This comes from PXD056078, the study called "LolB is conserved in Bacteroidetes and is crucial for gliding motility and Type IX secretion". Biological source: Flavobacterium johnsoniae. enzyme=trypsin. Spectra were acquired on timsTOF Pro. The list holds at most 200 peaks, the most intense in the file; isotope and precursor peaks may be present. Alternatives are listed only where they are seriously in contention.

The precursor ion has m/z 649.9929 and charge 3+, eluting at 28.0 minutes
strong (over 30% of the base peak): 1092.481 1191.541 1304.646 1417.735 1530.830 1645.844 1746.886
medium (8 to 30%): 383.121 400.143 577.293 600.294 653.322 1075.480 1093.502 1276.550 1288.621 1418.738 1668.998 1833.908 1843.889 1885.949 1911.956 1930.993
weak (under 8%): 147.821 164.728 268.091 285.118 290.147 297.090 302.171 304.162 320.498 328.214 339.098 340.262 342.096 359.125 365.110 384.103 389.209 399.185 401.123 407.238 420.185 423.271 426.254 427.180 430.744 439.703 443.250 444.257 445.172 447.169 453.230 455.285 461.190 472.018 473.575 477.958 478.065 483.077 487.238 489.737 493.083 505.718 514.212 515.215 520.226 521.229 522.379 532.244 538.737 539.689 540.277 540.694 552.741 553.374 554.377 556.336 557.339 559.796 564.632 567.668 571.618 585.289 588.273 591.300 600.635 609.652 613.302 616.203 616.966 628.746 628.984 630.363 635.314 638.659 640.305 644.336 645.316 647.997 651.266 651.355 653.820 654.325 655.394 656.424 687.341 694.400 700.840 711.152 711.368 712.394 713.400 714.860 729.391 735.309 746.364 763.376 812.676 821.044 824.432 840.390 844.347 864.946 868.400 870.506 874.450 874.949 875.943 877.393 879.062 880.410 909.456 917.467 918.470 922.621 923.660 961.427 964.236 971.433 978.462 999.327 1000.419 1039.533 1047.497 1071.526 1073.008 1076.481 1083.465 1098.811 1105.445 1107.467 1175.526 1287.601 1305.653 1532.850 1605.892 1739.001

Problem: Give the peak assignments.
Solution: y2 +DR 290.15, y4 +TE 520.23, y7 +NDK 877.39, y8 +T 978.46, y8^2+ 489.74, y9 +N 1092.48, y10 +V 1191.54, y11 +L 1304.65, y12 +I 1417.74, y13 +I 1530.83, y14 +D 1645.84, y15 +T 1746.89, y16 +S 1833.91, y16^2+ 917.47, b6 644.34, b13^2+ 714.86, y8-NH3 961.43, y9-NH3 1075.48, y11-NH3 1287.60, y15-H2O^2+ 864.95, b3-H2O 285.12, b4-H2O 400.14, b4-NH3 401.12, b5-NH3 514.21, IIL internal 340.26, TDII internal 443.25, DIIL internal 455.29, y4 isotope 521.23, y9-NH3 isotope 1076.48, y11 isotope 1305.65, y12 isotope 1418.74

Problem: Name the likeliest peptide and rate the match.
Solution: NSTDIILVNTNDKTEDR
Confidence: 0.99